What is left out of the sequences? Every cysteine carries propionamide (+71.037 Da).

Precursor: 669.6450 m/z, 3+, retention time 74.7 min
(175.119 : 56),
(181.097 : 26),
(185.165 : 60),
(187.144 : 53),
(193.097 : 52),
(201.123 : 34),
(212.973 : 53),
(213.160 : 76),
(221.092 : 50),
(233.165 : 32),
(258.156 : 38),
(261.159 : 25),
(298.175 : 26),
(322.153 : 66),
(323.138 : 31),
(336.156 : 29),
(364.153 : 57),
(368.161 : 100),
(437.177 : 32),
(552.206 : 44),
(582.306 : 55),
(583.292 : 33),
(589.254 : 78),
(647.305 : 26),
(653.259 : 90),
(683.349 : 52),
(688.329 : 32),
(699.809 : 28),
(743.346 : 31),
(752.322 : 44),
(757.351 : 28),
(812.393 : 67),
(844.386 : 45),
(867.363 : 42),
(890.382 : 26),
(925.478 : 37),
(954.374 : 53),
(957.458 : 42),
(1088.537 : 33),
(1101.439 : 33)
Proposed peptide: GYFIQPTVFSDVTDDM[Oxidation]R
ID confidence: 0.99
Mods: oxidation on M16 | Elemental formula: C89H131N21O30S | Mass error: +2.0 ppm | Bonds covered: 12 of 16 | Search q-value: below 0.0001 | Taxon: Bos taurus | Precursor neutral mass: 2005.913 Da | Order not fixed by the main ion series: G1-Y2, I4-Q5, P6-V8
Marked peaks:
* 175.119 = y(1)+
* 322.153 = y(2)+
* 437.177 = y(3)+
* 552.206 = y(4)+
* 653.259 = y(5)+
* 752.322 = y(6)+
* 867.363 = y(7)+
* 954.374 = y(8)+
* 1101.439 = y(9)+
* 699.809 = y(12)++
* 221.092 = b(2)+
* 368.161 = b(3)+
* 258.156 = y(2)-CH4SO+
* 589.254 = y(5)-CH4SO+
* 890.382 = y(8)-CH4SO+
* 193.097 = a(2)+
* 298.175 = internal PTV
* 647.305 = internal PTVFSD

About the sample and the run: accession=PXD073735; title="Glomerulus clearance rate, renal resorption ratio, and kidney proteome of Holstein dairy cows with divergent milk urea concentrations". Source species: Bos taurus. Experimental condition: strain: German Holstein; material: kidney cortex and medulla; medium: total mixed ration, 15% crude protein. The digest was prepared with trypsin. Spectrometer: Q Exactive HF.